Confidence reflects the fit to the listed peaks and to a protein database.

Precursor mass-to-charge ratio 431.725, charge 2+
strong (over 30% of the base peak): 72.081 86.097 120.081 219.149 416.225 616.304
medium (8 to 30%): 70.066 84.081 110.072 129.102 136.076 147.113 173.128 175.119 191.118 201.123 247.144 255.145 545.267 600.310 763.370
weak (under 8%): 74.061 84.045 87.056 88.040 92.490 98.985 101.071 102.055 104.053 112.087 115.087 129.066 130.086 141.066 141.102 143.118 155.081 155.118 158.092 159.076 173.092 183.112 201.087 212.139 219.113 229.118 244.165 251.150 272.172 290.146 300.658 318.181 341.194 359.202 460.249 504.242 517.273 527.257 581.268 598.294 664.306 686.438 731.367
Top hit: VFAEGSPR [0.99]
PTMs: none
Formula: C38H59N11O12
Calculated monoisotopic mass: 861.4345 Da
Share of listed intensity explained: 69%
Backbone bonds with an ion: 7 of 7
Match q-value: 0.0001
Source protein: Alpha-aminoadipic semialdehyde synthase, mitochondrial (AASS, A0A671V437)
Protein's organism: Sparus aurata
Residues the ladder does not order: none
Identified fragments: 120.081 = immonium F | 219.149 = a2 | 72.081 = immonium V | 616.304 = y6 | 416.225 = y4 | 247.144 = b2 | 545.267 = y5 | 70.066 = immonium P | 255.145 = y2-NH3 | 175.119 = y1 | 191.118 = int. FA-CO | 763.370 = y7 | 272.172 = y2 | 84.045 = immonium E-H2O | 219.113 = int. FA | 201.087 = int. AE | 158.092 = y1-NH3 | 318.181 = b3 | 173.092 = int. AE-CO | 527.257 = y5-H2O | 102.055 = immonium E | 112.087 = immonium R-NH3 | 504.242 = b5 | 359.202 = y3 | 598.294 = y6-H2O | 341.194 = y3-H2O

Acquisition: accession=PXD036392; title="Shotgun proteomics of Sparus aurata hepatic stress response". The material is from Sparus aurata. Sample details: material: liver; trial: overcrowding; time: 54 days. Peptides were generated by digestion with trypsin. Acquisition was done on Q Exactive.